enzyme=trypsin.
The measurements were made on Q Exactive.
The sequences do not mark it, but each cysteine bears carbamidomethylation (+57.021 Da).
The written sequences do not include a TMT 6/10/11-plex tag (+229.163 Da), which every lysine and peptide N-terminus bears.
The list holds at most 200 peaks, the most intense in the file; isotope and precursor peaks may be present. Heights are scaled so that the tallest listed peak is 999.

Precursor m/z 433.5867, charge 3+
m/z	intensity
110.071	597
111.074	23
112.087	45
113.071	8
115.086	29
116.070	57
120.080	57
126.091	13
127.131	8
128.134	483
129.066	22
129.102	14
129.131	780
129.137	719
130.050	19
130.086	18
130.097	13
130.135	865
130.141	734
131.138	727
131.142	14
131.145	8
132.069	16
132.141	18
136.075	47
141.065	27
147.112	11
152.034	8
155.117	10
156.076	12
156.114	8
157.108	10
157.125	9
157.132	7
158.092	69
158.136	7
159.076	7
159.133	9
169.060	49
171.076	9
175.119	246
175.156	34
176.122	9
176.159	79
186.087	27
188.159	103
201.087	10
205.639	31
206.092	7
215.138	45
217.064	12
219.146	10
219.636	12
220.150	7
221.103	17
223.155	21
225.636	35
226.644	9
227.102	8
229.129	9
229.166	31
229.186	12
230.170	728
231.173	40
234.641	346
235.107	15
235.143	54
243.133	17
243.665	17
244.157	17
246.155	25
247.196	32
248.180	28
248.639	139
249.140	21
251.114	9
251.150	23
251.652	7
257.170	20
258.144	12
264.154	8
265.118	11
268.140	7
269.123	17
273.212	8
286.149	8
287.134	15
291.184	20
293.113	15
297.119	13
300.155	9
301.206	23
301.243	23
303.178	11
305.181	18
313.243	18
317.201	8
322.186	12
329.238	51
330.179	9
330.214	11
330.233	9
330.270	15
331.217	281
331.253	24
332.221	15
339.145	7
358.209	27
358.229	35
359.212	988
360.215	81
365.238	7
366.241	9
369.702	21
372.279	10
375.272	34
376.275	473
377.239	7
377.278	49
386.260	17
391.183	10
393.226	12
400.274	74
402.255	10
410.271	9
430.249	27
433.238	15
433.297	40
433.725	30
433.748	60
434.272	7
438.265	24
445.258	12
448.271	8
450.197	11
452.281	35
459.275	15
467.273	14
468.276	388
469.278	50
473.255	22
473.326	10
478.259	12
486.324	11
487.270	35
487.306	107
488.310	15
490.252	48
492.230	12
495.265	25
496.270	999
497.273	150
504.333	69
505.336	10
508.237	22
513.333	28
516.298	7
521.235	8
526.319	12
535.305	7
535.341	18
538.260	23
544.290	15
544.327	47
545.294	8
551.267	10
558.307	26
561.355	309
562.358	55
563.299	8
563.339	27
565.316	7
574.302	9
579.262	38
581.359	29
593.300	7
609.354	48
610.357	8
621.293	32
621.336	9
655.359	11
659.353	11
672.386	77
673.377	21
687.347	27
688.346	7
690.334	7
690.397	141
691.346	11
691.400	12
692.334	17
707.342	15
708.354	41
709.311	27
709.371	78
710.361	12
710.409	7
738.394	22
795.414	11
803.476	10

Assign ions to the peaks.
376.275 → y1+ +K
504.333 → y2+ +Q
561.355 → y3+ +G
690.397 → y4+ +E
803.476 → y5+ +L
359.212 → b1+ +E
496.270 → b2+ +H
248.639 → b2++
609.354 → b3+ +L
305.181 → b3++
738.394 → b4+ +E
369.702 → b4++
795.414 → b5+ +G
486.324 → y2-H2O+
487.306 → y2-NH3+
244.157 → y2-NH3++
544.327 → y3-NH3+
672.386 → y4-H2O+
673.377 → y4-NH3+
478.259 → b2-H2O+
331.217 → a1+
468.276 → a2+
581.359 → a3+
158.092 → int GQ-CO
186.087 → int GQ
215.138 → int LE-CO
223.155 → int HL-CO
243.133 → int LE
251.150 → int HL
300.155 → int LEG
110.071 → imm H
230.170 → cleaved tag
127.131 → reporter
128.134 → reporter
129.131 → reporter
129.137 → reporter
130.135 → reporter
130.141 → reporter
131.138 → reporter
131.142 → reporter
131.145 → reporter
111.074 → imm H 13C
231.173 → cleaved tag 13C
249.140 → b2++ 13C
332.221 → a1+ 13C
360.215 → b1+ 13C
377.278 → y1+ 13C
469.278 → a2+ 13C
488.310 → y2-NH3+ 13C
497.273 → b2+ 13C
505.336 → y2+ 13C
562.358 → y3+ 13C
610.357 → b3+ 13C
691.400 → y4+ 13C

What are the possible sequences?
EHLEGQK
Est. probability: 99%